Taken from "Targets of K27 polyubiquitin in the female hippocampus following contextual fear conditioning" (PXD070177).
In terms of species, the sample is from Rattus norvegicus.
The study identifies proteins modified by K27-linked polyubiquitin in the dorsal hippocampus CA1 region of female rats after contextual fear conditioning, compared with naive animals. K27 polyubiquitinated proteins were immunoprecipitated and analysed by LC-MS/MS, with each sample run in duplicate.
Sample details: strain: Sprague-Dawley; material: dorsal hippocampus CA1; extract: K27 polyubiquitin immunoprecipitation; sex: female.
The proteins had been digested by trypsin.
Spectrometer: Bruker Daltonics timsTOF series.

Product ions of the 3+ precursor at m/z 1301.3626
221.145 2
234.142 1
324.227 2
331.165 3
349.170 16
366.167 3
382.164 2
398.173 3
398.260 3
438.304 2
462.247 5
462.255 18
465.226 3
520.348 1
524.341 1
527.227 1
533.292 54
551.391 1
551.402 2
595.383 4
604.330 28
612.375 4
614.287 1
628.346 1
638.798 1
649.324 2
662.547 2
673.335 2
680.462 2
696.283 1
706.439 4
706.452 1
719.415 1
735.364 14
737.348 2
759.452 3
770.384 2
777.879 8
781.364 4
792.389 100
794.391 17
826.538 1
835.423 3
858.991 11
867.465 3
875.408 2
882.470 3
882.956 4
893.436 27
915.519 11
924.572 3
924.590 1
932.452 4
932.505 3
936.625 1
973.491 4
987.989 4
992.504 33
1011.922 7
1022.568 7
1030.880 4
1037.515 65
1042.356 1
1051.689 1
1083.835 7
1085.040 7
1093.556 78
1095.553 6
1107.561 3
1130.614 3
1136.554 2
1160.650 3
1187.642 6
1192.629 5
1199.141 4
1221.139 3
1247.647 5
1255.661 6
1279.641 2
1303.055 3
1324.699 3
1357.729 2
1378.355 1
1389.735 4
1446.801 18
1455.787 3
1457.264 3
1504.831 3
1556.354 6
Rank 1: YFSFPGELLMR(cit)MLQM(ox)LVLPLIISSLVTGMAALDSK (low) / YFSFPGELLM(ox)R(cit)MLQMLVLPLIISSLVTGMAALDSK (very low) / YFSFPGELLMR(cit)M(ox)LQMLVLPLIISSLVTGMAALDSK (very low) / YFSFPGELLMRMLQ(deam)M(ox)LVLPLIISSLVTGMAALDSK (very low)
These differ only in where the modification sits.
What each peak is for the first candidate: 234.142 y2 +SK | 349.170 y3 +D | 462.255 y4 +L | 533.292 y5 +A | 604.330 y6 +A | 735.364 y7 +M | 792.389 y8 +G | 893.436 y9 +T | 992.504 y10 +V | 1192.629 y12 +SL | 1279.641 y13 +S | 398.173 b3 +YFS | 737.348 b12^2+ | 987.989 b16^2+ | 1037.515 b17^2+ +V | 1199.141 b20^2+ +LPL | 1255.661 b21^2+ +I | 1455.787 b25^2+ | 331.165 y3-H2O | 527.227 b4-H2O | 1085.040 b18-H2O^2+ | 1446.801 b25-H2O^2+ | 324.227 int LPL | 524.341 int PLIIS